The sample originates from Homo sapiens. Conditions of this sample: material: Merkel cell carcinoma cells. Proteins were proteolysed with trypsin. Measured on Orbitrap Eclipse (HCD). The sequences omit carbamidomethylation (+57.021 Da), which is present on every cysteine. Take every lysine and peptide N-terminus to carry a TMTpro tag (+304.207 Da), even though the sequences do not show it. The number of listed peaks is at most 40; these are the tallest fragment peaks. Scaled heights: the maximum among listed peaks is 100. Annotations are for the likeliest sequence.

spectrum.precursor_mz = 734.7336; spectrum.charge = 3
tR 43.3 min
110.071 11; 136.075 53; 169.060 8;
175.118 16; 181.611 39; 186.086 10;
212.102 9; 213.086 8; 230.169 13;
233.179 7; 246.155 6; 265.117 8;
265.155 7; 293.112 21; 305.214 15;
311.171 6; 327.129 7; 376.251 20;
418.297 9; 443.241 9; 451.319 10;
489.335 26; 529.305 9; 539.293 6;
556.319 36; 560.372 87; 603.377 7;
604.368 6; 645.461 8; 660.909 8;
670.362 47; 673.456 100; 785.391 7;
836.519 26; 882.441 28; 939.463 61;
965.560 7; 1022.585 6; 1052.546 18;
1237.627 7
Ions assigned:
136.075: imm Y
175.118: y1
186.086: internal GQ
212.102: internal NP
213.086: internal PD
246.155: y2
265.117: internal YE-CO
293.112: internal YE
305.214: tag ion
311.171: internal PNV
327.129: internal PDN
376.251: b1
489.335: b2
539.293: y5-NH3
556.319: y5
560.372: b3
645.461: a4
670.362: y6
673.456: b4
785.391: y7
836.519: b5
882.441: y8
939.463: y9
965.560: b6
1022.585: b7
1052.546: y10
1237.627: y12
Ranked matches:
1) ALAIYEGQLGPDNPNVAR, 99%
Mods: only the fixed ones; Calculated monoisotopic mass: 2201.1765 Da; Precursor error: +1.1 ppm; Matched intensity: 82%; Cleavages seen: 15 of 17; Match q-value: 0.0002; Source protein: Kinesin light chain 4 (KLC4, Q9NSK0); Protein positions: 363-380; Organism: Homo sapiens; Observed mass: 2201.179 Da; Order taken from the database: P14-V16